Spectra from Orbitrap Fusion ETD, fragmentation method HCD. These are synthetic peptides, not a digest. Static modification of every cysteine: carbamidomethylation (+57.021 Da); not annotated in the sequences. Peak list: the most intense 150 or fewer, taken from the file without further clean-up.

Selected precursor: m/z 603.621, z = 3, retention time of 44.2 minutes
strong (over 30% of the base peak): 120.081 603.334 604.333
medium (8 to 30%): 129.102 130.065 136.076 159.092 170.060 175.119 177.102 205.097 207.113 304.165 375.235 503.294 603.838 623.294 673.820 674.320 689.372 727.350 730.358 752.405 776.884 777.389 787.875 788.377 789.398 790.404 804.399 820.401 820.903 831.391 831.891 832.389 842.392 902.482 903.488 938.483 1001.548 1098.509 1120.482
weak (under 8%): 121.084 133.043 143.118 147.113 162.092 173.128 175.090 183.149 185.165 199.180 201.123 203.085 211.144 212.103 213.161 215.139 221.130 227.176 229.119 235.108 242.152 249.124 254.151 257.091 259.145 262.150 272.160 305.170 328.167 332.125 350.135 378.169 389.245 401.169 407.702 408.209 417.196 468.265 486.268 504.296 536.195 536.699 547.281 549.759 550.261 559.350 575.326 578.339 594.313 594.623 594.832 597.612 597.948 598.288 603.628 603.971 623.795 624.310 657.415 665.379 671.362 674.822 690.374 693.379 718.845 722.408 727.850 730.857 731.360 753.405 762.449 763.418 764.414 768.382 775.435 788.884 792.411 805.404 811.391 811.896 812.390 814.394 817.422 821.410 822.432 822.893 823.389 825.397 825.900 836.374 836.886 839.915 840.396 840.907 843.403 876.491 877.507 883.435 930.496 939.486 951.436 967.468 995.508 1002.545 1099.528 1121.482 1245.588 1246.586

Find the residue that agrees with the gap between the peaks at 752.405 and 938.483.
Here the gap is 186.078, a match for tryptophan (W) with its residue mass of 186.079.

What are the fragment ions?
147.113: y1 | 578.339: y4 | 665.379: y5 | 752.405: y6 | 938.483: y7 | 1098.509: y8 | 549.759: y8^2+ | 1245.588: y9 | 623.294: y9^2+ | 673.820: y10^2+ | 730.358: y11^2+ | 787.875: y12^2+ | 831.391: y13^2+ | 235.108: b2 | 350.135: b3 | 129.102: y1-H2O | 332.125: b3-H2O | 207.113: a2 | 597.612: precursor-H2O^3+ | 417.196: internal SDLT | 120.081: imm F | 133.043: imm C(cam) | 159.092: imm W | 121.084: imm F M+1 | 550.261: y8^2+ M+1 | 597.948: precursor-H2O^3+ M+1 | 598.288: precursor-H2O^3+ M+2 | 623.795: y9^2+ M+1 | 674.320: y10^2+ M+1 | 674.822: y10^2+ M+2 | 730.857: y11^2+ M+1 | 731.360: y11^2+ M+2 | 753.405: y6 M+1 | 788.377: y12^2+ M+1 | 788.884: y12^2+ M+2 | 831.891: y13^2+ M+1 | 832.389: y13^2+ M+2 | 939.486: y7 M+1 | 1099.528: y8 M+1 | 1246.586: y9 M+1

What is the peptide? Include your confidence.
FSDLTFCWSSFQRK (0.99)

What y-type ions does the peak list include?
y1, y4, y5, y6, y7, y8, y9, y10, y11, y12 and y13.

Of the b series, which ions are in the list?
b2 and b3.

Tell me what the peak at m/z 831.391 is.
m/z 831.391 is assigned as y13^2+, that is, the last 13 residues (SDLTFCWSSFQRK), charge 2+.